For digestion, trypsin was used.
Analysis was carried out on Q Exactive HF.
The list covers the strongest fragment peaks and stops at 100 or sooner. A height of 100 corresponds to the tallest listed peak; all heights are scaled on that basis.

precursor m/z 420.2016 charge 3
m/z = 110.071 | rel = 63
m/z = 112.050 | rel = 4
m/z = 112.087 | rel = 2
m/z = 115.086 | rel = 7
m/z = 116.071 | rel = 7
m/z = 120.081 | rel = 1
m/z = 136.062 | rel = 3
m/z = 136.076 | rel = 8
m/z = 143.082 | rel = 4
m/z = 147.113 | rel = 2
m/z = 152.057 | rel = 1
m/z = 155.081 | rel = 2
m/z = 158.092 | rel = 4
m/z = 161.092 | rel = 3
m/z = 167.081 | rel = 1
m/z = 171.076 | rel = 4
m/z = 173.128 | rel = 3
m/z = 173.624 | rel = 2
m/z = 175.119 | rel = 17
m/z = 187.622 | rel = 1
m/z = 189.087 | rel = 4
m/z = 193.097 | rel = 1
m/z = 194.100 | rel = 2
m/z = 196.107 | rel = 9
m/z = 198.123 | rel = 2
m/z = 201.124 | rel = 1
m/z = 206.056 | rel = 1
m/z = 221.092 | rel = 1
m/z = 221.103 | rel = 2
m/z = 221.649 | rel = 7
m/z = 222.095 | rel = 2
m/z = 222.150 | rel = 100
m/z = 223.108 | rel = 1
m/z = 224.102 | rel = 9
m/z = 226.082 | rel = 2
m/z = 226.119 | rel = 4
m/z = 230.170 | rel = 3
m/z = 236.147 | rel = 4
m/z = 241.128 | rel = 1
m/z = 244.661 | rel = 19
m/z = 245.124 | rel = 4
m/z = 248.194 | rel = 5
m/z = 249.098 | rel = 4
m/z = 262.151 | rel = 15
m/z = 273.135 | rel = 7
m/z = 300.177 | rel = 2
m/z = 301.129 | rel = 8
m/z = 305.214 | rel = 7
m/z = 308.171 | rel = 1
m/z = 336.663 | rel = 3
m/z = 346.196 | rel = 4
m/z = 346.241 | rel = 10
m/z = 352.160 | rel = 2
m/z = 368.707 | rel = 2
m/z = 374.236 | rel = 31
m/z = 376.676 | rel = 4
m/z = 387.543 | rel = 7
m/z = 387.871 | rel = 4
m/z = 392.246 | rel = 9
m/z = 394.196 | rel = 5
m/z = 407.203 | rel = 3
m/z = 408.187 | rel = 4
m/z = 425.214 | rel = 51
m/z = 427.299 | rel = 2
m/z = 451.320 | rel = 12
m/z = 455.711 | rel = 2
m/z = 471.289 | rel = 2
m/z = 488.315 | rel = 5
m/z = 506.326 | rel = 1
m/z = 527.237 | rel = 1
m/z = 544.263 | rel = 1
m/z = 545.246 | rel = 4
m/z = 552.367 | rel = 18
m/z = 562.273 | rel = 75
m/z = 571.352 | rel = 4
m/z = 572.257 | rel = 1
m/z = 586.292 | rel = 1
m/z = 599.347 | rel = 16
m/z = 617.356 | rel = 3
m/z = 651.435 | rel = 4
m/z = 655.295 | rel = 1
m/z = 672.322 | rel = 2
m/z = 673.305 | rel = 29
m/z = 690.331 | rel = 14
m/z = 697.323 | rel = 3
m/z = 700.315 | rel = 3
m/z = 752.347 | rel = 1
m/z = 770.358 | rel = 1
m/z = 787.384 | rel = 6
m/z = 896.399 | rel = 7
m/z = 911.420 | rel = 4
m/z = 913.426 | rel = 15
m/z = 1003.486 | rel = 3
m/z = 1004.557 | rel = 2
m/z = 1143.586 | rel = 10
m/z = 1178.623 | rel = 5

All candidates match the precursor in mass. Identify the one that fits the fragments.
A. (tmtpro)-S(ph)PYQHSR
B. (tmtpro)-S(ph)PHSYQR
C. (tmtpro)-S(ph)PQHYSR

Select C ((tmtpro)-S(ph)PQHYSR). Count of matched b and y ions: 5 for A, 4 for B and 8 for C.

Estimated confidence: near certain, 99%
Labelled peaks:
175.119  y(1) +R
262.151  y(2) +S
425.214  y(3) +Y
562.273  y(4) +H
690.331  y(5) +Q
787.384  y(6) +P
394.196  y(6)++
697.323  b(3) +(tmtpro)-S(ph)PQ
158.092  y(1)-NH3
245.124  y(2)-NH3
407.203  y(3)-H2O
408.187  y(3)-NH3
544.263  y(4)-H2O
545.246  y(4)-NH3
672.322  y(5)-H2O
673.305  y(5)-NH3
336.663  y(5)-H2O++
770.358  y(6)-NH3
471.289  b(2)-H3PO4
599.347  b(3)-H3PO4
368.707  b(4)-H3PO4++
387.543  prec-H3PO4+++
198.123  PQ-CO internal
226.119  PQ internal
273.135  HY-CO internal
301.129  HY internal
110.071  imm(H)
112.087  imm(R-NH3)
136.076  imm(Y)
305.214  whole tag